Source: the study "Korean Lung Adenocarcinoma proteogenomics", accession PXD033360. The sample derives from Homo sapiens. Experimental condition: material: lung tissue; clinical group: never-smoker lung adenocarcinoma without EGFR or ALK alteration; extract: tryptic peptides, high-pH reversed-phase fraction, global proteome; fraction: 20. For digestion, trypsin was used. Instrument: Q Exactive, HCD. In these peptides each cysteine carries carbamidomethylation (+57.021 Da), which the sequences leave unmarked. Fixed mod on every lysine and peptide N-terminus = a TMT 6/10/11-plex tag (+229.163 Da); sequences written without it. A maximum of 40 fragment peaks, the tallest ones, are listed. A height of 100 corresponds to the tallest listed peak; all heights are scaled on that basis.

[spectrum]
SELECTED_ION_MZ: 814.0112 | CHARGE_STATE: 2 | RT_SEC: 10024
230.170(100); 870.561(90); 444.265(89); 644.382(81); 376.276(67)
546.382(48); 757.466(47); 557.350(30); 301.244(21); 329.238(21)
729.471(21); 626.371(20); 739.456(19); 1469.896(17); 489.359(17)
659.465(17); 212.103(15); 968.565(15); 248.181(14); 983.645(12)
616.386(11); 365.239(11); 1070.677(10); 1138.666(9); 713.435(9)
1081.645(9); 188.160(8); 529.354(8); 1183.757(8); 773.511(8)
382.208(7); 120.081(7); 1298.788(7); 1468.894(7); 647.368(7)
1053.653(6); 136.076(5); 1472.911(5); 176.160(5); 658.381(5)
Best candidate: VDLSLPNIGIK
Match probability: 0.99
Modifications: only the fixed ones; Mass error: -2.7 ppm; Share of listed intensity explained: 89%; Backbone bonds with an ion: 10 of 10; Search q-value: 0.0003; Taxon: Homo sapiens; Neutral mass: 1626.008 Da; Order not fixed by the main ion series: none
Identified fragments: int PN at 212.10, tag ion at 230.17, a1 at 301.24, b1 at 329.24, y1 at 376.28, int PNIG at 382.21, b2 at 444.27, y2 at 489.36, a3 at 529.35, y3 at 546.38, b3 at 557.35, a4 at 616.39, b4-H2O at 626.37, b4 at 644.38, y4 at 659.47, a5 at 729.47, b5-H2O at 739.46, b5 at 757.47, y5 at 773.51, y6 at 870.56, b7 at 968.57, y7 at 983.65, y8-NH3 at 1053.65, y8 at 1070.68, b8 at 1081.65, b9 at 1138.67, y9 at 1183.76, y10 at 1298.79